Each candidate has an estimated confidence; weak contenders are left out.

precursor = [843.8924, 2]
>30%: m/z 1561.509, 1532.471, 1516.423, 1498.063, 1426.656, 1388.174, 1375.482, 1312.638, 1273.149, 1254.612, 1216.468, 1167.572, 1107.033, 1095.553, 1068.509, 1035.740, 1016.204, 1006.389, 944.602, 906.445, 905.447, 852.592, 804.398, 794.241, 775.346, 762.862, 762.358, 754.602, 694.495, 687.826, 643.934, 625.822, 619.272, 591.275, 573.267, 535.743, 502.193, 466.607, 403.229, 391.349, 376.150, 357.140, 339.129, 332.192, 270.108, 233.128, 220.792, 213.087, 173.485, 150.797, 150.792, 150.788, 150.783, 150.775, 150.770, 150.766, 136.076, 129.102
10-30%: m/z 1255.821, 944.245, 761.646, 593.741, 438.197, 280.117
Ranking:
1. YPDGSVYTGSWAAGQK (0.99)
Modified residues: none; Molecular formula: C76H107N19O25; Precursor error: +1.0 ppm; Matched intensity: 34%; Cleavages seen: 10 of 15; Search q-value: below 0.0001; Source protein: Flagellar radial spoke protein 1 (RSP1, Q27YU0); Position in protein: 640-655; Measured neutral mass: 1685.770 Da; Order not shown by the fragments: G9-A12, G14-K16
Peak annotations:
y10 1068.509
y8 804.398
y15²⁺ isotope 762.862
y15²⁺ 762.358
y3 332.192
y4 403.229
b3 376.150
y12 1254.612
y9 905.447
b6 619.272
y14 1426.656
int(PDGS) 357.140
y11 1167.572
b5-H2O 502.193
y1-H2O 129.102
imm Y 136.076
a6 591.275
a2 233.128
int(PDG) 270.108

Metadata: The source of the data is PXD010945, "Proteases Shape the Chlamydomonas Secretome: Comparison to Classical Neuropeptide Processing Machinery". The analysed material came from Chlamydomonas reinhardtii. Sample conditions: material: soluble secretome of mating gametes; extract: SDS-PAGE gel slice, tryptic digest. The peptides result from digestion with trypsin. Measured on Orbitrap Fusion.